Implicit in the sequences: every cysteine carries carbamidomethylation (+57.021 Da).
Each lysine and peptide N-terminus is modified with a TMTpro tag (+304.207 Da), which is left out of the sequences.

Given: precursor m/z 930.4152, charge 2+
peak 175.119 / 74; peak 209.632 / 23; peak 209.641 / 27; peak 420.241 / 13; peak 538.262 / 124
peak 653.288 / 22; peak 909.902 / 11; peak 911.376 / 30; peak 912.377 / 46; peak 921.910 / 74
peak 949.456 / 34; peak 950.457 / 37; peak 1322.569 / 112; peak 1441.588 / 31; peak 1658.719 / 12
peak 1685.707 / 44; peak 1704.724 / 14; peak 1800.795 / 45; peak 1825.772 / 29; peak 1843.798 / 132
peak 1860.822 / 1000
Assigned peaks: y1 (175.119) | y4 (538.262) | y5 (653.288) | y7 (911.376) | b1 (420.241) | b5 (949.456) | b8 (1322.569) | b11 (1685.707) | precursor-NH3++ (921.910) | b5 M+1 (950.457)
Proposed peptide: DREEDEEDAYER
Match probability: 0.90
Precursor mass error: +0.9 ppm
Intensity explained: 29%
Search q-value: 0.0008
Measured neutral mass: 1858.816 Da

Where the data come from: The sample under study is from Python bivittatus. Recorded for this sample: material: heart ventricle tissue; mixed: pooled feeding timepoints (TMT multiplex). Protein cleavage by trypsin. These spectra were measured on Q Exactive HF-X. Fragment m/z values are singly charged equivalents where a charge could be assigned, and as recorded otherwise.